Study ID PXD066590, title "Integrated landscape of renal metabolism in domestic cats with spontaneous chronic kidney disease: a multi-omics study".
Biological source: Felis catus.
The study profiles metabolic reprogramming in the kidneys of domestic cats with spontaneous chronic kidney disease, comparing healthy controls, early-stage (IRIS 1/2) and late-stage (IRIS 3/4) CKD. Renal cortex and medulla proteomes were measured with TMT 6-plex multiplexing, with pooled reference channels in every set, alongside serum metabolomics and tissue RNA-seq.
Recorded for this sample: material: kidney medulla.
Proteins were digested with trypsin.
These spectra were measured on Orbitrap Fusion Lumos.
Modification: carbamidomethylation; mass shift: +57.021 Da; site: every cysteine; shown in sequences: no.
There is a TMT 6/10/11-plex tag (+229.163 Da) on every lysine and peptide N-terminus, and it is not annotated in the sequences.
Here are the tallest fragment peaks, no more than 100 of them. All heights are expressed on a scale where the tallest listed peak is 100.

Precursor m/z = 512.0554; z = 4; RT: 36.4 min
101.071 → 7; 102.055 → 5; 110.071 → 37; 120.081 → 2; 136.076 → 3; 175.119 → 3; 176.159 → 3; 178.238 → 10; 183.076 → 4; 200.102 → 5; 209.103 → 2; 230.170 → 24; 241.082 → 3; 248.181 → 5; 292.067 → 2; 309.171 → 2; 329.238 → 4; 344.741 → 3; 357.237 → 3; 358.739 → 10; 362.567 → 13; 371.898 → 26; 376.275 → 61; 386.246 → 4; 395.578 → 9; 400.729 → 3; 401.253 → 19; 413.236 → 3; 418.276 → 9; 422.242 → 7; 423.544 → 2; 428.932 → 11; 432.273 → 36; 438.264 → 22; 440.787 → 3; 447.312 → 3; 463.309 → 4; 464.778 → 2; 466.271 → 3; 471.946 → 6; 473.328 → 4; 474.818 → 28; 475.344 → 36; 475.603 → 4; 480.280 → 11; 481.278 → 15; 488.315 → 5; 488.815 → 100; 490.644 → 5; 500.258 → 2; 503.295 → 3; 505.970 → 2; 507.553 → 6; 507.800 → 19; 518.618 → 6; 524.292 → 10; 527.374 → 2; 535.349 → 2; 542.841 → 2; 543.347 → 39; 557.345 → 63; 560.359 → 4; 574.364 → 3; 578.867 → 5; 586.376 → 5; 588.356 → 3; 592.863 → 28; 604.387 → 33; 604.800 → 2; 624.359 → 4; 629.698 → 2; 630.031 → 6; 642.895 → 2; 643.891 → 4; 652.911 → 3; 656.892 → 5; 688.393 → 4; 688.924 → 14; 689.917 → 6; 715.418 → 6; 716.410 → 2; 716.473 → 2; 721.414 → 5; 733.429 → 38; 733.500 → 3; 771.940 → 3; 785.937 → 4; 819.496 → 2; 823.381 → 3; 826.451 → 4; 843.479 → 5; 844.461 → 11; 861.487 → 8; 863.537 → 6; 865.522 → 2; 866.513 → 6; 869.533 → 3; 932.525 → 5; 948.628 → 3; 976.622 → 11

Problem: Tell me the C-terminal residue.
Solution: K, that is, lysine.

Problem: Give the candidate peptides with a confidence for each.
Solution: KEFLHAQEEVK
Certainty: 99%
Close rivals: none found

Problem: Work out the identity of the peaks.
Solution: 101.071 (immonium Q), 102.055 (immonium E), 110.071 (immonium H), 120.081 (immonium F), 200.102 (internal AQ), 209.103 (internal HA), 230.170 (tag ion), 358.739 (b2 2+), 371.898 (b5 3+), 376.275 (y1), 395.578 (b6 3+), 422.242 (y5-H2O 2+), 432.273 (b3 2+), 438.264 (b7 3+), 475.344 (y2), 481.278 (b8 3+), 488.815 (b4 2+), 507.553 (prec-H2O 4+), 507.800 (prec-NH3 4+), 524.292 (b9 3+), 557.345 (b5 2+), 586.376 (y3-H2O), 592.863 (b6 2+), 604.387 (y3), 656.892 (b7 2+), 715.418 (y4-H2O), 716.473 (b2), 721.414 (b8 2+), 733.429 (y4), 785.937 (b9 2+), 843.479 (y5-H2O), 844.461 (y5-NH3), 861.487 (y5), 863.537 (b3), 932.525 (y6), 948.628 (a4), 976.622 (b4)

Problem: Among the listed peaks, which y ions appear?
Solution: y1, y2, y3, y4, y5 and y6.

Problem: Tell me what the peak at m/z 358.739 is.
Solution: The ion observed at m/z 358.739 is b2 2+. It represents the first 2 residues (KE), charge 2+.